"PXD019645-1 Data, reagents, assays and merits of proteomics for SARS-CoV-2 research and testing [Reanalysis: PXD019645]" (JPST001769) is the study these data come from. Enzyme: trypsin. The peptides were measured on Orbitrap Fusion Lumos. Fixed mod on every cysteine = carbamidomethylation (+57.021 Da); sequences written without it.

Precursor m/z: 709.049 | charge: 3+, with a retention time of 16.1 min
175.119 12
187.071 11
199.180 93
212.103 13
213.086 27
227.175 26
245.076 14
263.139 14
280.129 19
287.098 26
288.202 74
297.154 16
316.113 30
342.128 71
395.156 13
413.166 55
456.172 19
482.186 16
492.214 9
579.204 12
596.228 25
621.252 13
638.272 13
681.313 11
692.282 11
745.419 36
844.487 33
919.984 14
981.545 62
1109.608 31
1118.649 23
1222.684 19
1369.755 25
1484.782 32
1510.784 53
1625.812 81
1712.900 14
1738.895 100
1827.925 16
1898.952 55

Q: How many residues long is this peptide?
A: The peptide is 18 residues long.

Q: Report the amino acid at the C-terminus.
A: Arginine (R).

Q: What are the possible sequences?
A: LIADEVDFLQHVTQLDLR
Estimated probability: 0.99

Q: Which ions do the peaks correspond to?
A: 175.119 (y1), 288.202 (y2), 745.419 (y6), 844.487 (y7), 981.545 (y8), 1109.608 (y9), 1222.684 (y10), 1369.755 (y11), 1484.782 (y12), 1712.900 (y14), 1827.925 (y15), 1898.952 (y16), 227.175 (b2), 199.180 (a2), 187.071 (int. AD), 245.076 (int. DE), 316.113 (int. ADE)